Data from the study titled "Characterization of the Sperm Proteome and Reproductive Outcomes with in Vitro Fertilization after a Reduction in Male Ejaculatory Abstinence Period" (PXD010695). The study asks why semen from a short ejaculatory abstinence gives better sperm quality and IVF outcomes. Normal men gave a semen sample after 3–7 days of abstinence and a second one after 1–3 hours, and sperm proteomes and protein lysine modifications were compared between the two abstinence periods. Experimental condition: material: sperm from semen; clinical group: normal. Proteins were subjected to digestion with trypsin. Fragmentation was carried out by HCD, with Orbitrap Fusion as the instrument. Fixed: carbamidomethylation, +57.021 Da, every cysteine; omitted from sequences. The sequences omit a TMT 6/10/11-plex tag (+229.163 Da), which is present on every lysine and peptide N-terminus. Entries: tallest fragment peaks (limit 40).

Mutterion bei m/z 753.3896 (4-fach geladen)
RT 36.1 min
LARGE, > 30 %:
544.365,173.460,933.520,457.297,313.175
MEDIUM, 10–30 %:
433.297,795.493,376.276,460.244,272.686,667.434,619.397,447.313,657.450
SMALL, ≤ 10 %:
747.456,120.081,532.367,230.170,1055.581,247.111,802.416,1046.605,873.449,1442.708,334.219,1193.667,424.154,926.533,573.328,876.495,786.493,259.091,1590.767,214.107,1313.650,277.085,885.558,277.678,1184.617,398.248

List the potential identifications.
INPLQMEEEEFM[Oxidation]EIM[Oxidation]VEIPAK
Match probability: 0.99

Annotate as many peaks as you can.
376.276 is y(1) +K | 447.313 is y(2) +A | 544.365 is y(3) +P | 272.686 is y(3)++ | 657.450 is y(4) +I | 786.493 is y(5) +E | 885.558 is y(6) +V | 457.297 is b(2) +IN | 667.434 is b(4) +PL | 795.493 is b(5) +Q | 926.533 is b(6) +M | 1055.581 is b(7) +E | 1184.617 is b(8) +E | 1313.650 is b(9) +E | 1442.708 is b(10) +E | 247.111 is internal M[Oxidation]V | 259.091 is internal EE | 277.085 is internal M[Oxidation]E | 424.154 is internal EFM[Oxidation] | 120.081 is F immonium | 230.170 is whole tag

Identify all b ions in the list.
b2, b4, b5, b6, b7, b8, b9 and b10.

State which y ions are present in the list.
y1, y2, y3, y4, y5 and y6.